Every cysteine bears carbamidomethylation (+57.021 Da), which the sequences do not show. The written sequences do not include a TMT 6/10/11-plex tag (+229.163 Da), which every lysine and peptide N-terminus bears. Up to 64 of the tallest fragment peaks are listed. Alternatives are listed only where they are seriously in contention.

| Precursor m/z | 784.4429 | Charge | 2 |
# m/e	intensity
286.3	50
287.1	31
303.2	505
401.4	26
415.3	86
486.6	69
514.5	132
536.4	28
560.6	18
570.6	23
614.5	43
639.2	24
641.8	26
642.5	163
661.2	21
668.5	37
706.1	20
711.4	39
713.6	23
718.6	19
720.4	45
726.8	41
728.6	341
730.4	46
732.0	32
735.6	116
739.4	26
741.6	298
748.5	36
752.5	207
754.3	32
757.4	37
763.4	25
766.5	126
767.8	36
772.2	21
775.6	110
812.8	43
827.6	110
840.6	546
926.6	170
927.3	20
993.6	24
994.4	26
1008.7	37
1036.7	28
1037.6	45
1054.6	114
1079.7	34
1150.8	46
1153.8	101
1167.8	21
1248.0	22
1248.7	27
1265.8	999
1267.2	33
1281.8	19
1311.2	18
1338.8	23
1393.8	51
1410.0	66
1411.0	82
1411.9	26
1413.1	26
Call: GQVQVVPAAADQR (confident)
Precursor error: +2.0 ppm
Intensity explained: 73%
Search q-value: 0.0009
Measured neutral mass: 1566.871 Da
Assignments:
m/z 1265.8: b11
m/z 840.6: b6
m/z 303.2: y2
m/z 728.6: y7
m/z 741.6: b5
m/z 926.6: y9
m/z 642.5: b4
m/z 514.5: b3
m/z 1054.6: y10
m/z 827.6: y8
m/z 775.6: precursor-H2O++
m/z 1153.8: y11
m/z 415.3: b2
m/z 486.6: a3
m/z 1393.8: b12
m/z 286.3: y2-NH3
m/z 1150.8: b10
m/z 614.5: a4
m/z 711.4: y7-NH3
m/z 1008.7: b8
m/z 1079.7: b9
m/z 1036.7: y10-H2O
m/z 1248.7: b11-NH3
m/z 401.4: y3-NH3
m/z 713.6: a5
m/z 1281.8: y12

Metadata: Sample from Mus musculus. Peptides were produced with trypsin as the protease. Spectra from Orbitrap Fusion, fragmentation method CID. MS2 resolution: low (0.5 m/z tolerance).